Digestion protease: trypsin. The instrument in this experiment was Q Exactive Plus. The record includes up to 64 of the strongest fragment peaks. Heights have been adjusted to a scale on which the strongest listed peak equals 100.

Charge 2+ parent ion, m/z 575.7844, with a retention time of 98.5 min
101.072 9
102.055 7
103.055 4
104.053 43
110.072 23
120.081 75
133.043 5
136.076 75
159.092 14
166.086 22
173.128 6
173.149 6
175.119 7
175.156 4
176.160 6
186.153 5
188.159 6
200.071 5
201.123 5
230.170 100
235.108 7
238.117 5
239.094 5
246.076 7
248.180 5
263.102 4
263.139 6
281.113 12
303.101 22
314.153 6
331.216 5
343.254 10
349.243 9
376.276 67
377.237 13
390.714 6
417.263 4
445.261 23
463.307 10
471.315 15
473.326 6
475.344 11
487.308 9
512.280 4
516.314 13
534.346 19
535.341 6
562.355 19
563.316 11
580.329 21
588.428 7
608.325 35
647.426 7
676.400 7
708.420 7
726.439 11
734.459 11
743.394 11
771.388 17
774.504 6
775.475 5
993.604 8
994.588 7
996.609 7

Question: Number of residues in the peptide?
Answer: It contains 7 residues.

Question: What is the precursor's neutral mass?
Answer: Take the m/z, subtract 1.00728, multiply what remains by 2, and you get 1149.554 Da.

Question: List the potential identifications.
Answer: (+229.16)-TNYYVDF, 0.98

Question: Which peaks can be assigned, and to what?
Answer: {"F immonium": 120.081, "Y immonium": 136.076, "y1": 166.086, "tag ion": 230.170, "y2-H2O": 263.102, "y2": 281.113, "b1": 331.216, "a2": 417.263, "b2": 445.261, "a3": 580.329, "b3": 608.325, "a4": 743.394, "b4": 771.388}

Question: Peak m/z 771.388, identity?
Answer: The ion observed at m/z 771.388 is b4. It represents the first 4 residues (TNYY), charge 1+.